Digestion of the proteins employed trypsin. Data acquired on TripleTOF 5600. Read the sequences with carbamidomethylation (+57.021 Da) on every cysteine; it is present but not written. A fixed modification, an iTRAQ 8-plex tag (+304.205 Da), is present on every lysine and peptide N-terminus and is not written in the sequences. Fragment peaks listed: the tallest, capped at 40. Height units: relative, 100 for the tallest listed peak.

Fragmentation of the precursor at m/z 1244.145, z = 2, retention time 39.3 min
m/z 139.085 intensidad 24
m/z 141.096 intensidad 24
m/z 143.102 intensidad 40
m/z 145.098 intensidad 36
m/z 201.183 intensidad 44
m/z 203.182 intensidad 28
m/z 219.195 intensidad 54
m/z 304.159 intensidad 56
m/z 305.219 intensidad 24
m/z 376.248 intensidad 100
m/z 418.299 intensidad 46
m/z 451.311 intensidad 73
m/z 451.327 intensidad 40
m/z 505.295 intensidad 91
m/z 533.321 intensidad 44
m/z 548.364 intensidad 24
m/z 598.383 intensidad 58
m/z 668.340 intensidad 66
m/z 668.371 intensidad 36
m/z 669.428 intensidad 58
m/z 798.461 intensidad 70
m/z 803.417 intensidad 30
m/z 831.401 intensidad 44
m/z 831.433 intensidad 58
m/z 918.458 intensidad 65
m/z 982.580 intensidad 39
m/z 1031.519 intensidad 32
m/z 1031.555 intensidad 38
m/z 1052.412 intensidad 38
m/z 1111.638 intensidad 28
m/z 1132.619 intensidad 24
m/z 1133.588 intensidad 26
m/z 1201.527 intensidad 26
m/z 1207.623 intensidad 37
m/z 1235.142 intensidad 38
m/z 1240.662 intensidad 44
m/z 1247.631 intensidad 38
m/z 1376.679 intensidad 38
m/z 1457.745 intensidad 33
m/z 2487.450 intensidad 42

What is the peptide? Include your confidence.
  AEYYSITDEEALEAFK, 0.99

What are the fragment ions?
451.311	y_1
598.383	y_2
669.428	y_3
798.461	y_4
982.580	y_6
1111.638	y_7
1240.662	y_8
376.248	b_1
505.295	b_2
831.433	b_4
918.458	b_5
1031.519	b_6
1247.631	b_8
1376.679	b_9
1235.142	p-H2O^2

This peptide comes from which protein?
Tryptophan synthase (Ahy_B01g051495, A0A445ALZ9), residues 405 to 420 (other genes whose proteins hold it: 1).

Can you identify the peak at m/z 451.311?
Assignment for m/z 451.311: y_1, i.e. the last residue (K), charge 1+.